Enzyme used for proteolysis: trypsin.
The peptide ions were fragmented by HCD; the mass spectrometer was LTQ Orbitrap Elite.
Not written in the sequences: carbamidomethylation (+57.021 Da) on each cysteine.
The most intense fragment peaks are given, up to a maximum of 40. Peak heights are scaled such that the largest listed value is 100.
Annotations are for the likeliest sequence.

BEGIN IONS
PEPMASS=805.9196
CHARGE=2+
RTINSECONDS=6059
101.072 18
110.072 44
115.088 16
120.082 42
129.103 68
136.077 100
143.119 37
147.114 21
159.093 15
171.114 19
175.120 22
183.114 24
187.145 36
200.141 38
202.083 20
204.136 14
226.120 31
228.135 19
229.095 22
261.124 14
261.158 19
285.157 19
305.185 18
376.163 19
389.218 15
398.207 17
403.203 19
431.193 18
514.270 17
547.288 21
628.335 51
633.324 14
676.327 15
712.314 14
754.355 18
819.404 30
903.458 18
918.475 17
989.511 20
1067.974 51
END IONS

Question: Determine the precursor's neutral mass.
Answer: With 1.00728 as the proton mass, (m/z − 1.00728) × 2 = 1609.825 Da.

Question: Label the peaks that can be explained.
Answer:
y1	147.114
y2	204.136
y3	261.158
y5	389.218
y7	547.288
y8	676.327
y10	903.458
b2	228.135
b3	285.157
y1-H2O	129.103
b4-NH3	431.193
b8-NH3	918.475
a1	101.072
a2	200.141
immonium F	120.082
immonium Y	136.077

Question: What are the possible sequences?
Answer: QVGYFLNLEGTGAGGK
Match confidence: 0.99

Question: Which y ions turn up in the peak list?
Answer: y1, y2, y3, y5, y7, y8 and y10.

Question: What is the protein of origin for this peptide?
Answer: Vacuolar membrane protease (CAALFM_C604650WA, Q59RF7), residues 219 to 234.